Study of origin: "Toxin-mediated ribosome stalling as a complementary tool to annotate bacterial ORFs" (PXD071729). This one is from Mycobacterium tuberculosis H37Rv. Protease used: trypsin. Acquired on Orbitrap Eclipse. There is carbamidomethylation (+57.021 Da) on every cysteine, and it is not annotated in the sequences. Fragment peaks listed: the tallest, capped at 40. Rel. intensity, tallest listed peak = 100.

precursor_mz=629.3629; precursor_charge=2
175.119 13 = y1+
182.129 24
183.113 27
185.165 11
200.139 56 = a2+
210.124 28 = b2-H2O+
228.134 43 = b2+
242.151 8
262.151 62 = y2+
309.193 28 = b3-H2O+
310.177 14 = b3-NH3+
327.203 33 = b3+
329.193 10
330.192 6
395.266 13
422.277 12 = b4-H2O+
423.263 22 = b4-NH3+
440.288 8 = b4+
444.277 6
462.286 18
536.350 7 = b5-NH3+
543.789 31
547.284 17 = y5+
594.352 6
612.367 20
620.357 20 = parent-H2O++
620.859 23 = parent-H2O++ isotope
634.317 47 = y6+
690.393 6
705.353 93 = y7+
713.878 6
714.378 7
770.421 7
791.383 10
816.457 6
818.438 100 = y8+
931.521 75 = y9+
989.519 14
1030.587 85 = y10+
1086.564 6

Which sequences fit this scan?
QVVILASGLDSR
Confidence: almost certain, 99%

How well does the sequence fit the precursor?
The calculated m/z equals 629.3617; accordingly, the error equals +1.9 ppm.

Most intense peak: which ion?
What appears at m/z 818.438 is y8+, namely the last 8 residues (LASGLDSR), charge 1+.